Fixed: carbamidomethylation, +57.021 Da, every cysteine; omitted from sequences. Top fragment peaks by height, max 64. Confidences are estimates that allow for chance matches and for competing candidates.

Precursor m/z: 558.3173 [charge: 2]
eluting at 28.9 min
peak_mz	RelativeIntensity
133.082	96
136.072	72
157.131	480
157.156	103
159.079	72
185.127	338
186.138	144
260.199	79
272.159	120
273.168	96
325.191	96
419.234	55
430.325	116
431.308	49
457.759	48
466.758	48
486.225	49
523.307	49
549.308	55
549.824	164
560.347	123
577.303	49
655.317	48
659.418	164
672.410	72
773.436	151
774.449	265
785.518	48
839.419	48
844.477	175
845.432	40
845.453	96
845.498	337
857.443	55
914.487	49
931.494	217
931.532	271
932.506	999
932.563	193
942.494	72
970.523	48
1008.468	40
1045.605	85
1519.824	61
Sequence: ALSADVEGLLK
Match confidence: fairly confident, 90%
Modified residues: none
Molecular formula: C49H86N12O17
Mass error: -3.0 ppm
Intensity explained: 29%
Backbone bonds with an ion: 4 of 10
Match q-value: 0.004
Fragment annotation:
a2: 157.131
b2: 185.127
y2: 260.199
b3: 272.159
b4-18: 325.191
precursor-18^2: 549.308
y7: 773.436
y8: 844.477
y9-17: 914.487
y9: 931.494

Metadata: Sample species: Opisthorchis viverrini. The study characterises the proteome of purified 120k extracellular vesicles secreted by adult Opisthorchis viverrini liver flukes. The vesicles were split by sequential extraction into surface peptides released by trypsin shaving, intravesicular cargo proteins and membrane proteins. Cargo and membrane proteins were each run on a gel and cut into five slices. Vesicles from adult fluke culture medium purified by ultracentrifugation and an iodixanol gradient; trypsin shaving, sonication cargo release, Triton/SDS membrane solubilisation; in-gel digestion (5 slices); Eksigent nanoLC C18, TripleTOF 6600, positive mode, information-dependent acquisition. The sample: material: 120k extracellular vesicles from adult worm excretory/secretory products; medium: RPMI 1640 with 1% glucose; fraction: gel slice 1. The proteins underwent trypsin digestion. MS/MS acquired on TripleTOF 6600.